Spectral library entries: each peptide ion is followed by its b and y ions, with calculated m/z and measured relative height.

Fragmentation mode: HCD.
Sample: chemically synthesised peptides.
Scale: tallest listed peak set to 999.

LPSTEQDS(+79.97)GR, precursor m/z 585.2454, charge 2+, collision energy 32
175.119 260 y1
211.144 280 b2
232.140 210 y2
298.176 130 b3
528.266 100 b5
528.703 999 y9^2+
872.315 240 y7
959.347 519 y8
1056.399 200 y9

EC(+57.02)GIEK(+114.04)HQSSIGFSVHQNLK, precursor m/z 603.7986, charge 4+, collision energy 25
147.113 60 y1
290.081 170 b2
320.182 110 y5^2+
369.716 40 y6^2+
413.233 40 y7^2+
502.298 40 y4
515.277 80 y9^2+
527.943 80 y14^3+
608.655 320 y15^3+
615.336 80 y11^2+
639.357 140 y5
651.669 440 y16^3+
658.852 210 y12^2+
689.364 150 y17^3+
708.371 999 y18^3+
722.881 90 y13^2+
738.426 40 y6
756.027 50 b19^3+
761.715 90 y19^3+
791.410 100 y14^2+

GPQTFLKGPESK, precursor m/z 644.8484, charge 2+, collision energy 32
147.113 150 y1
155.081 200 b2
234.145 330 y2
283.140 120 b3
363.187 20 y3
384.188 100 b4
460.240 130 y4
517.262 569 y5
531.256 50 b5
567.811 30 y10^2+
616.338 150 y11^2+
644.340 350 b6
645.357 999 y6
758.441 290 y7
772.435 20 b7
829.457 40 b8
905.509 300 y8
1006.557 420 y9
1055.552 80 b10
1134.615 110 y10
1142.584 30 b11

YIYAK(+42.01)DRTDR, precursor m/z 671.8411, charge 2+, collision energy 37
175.119 999 y1
277.155 589 b2
290.146 70 y2
331.664 10 y5^2+
391.194 170 y3
416.717 50 y6^2+
440.218 130 b3
452.236 90 y7^2+
511.255 60 b4
533.767 360 y8^2+
547.295 130 y4
590.309 200 y9^2+
662.322 10 y5
681.361 20 b5
796.388 60 b6
903.464 40 y7
952.489 40 b7
1053.536 10 b8
1066.528 60 y8
1168.563 529 b9

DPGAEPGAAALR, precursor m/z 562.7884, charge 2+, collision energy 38
175.119 110 y1
213.087 190 b2
270.108 360 b3
288.203 10 y2
328.198 50 y7^2+
341.146 160 b4
359.240 30 y3
430.277 40 y4
470.188 80 b5
501.314 30 y5
505.275 10 y11^2+
558.336 100 y6
655.389 999 y7
784.431 170 y8
855.468 90 y9
912.490 180 y10